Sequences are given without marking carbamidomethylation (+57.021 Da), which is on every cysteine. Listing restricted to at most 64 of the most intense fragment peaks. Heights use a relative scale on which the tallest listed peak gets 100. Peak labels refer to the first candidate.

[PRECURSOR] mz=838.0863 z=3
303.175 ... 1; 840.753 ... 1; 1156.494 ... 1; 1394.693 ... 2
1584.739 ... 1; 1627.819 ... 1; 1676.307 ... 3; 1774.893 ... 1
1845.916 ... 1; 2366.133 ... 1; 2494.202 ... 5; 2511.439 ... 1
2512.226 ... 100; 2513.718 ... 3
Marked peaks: no ion series assigned
Likeliest peptide: unknown

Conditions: Species sampled: Homo sapiens. Sample conditions: strain: Caco-2; material: cells. The peptides result from digestion with trypsin. Spectra from Q Exactive. Multiply charged fragments may be listed at their singly charged m/z, since the data were charge-deconvoluted.